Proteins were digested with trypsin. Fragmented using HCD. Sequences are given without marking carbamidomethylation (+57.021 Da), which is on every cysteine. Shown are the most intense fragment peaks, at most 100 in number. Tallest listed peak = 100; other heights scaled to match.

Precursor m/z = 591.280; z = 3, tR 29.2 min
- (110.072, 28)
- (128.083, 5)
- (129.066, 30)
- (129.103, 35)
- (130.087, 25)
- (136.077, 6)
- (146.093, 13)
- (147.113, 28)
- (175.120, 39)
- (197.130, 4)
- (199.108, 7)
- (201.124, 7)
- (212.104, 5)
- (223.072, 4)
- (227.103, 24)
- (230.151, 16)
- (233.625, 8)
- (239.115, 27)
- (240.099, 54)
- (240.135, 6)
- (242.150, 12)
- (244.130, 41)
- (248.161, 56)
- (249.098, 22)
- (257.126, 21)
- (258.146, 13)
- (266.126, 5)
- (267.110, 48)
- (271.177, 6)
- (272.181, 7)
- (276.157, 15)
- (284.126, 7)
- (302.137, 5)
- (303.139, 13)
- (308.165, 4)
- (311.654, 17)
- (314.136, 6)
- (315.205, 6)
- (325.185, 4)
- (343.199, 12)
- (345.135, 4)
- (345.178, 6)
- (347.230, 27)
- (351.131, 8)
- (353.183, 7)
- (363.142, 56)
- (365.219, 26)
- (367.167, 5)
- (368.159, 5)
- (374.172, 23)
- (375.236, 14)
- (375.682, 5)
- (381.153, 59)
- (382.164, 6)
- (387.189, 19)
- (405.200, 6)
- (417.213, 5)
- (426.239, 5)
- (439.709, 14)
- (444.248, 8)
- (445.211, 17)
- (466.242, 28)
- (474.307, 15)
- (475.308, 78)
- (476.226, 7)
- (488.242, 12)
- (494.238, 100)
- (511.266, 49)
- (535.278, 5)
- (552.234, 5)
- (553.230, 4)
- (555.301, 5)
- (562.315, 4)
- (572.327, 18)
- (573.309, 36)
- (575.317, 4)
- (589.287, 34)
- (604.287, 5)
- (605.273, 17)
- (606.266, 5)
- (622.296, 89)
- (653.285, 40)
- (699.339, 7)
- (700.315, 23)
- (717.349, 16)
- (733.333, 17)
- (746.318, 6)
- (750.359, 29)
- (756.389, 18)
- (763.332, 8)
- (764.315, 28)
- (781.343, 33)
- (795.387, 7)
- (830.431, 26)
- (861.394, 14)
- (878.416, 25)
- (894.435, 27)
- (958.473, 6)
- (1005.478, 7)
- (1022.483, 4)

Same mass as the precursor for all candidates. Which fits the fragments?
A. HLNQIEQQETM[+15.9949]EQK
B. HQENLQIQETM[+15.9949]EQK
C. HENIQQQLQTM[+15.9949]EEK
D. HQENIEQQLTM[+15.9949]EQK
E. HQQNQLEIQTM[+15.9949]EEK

C, i.e. HENIQQQLQTM[+15.9949]EEK.

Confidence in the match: fairly confident
What each peak is: Imm-H = 110.072; y1-H2O = 129.103; y1-NH3 = 130.087; y1 = 147.113; a2 = 239.115; IQ internal = 242.150; b2-H2O = 249.098; QQ internal = 257.126; y2-H2O = 258.146; b2 = 267.110; y2 = 276.157; b5-NH3 2+ = 303.139; b5 2+ = 311.654; LQT internal = 343.199; b3-H2O = 363.142; b6-NH3 2+ = 367.167; b6 2+ = 375.682; b3 = 381.153; y3-H2O = 387.189; y3 = 405.200; b7 2+ = 439.709; a4 = 466.242; b4-H2O = 476.226; b4 = 494.238; y4 = 552.234; y5-CH4SO = 589.287; b5-H2O = 604.287; b5-NH3 = 605.273; b5 = 622.296; y5 = 653.285; y6-CH4SO = 717.349; b6-NH3 = 733.333; b6 = 750.359; y6-H2O = 763.332; y6-NH3 = 764.315; y6 = 781.343; y7-CH4SO = 830.431; b7-NH3 = 861.394; b7 = 878.416; y7 = 894.435; y8 = 1022.483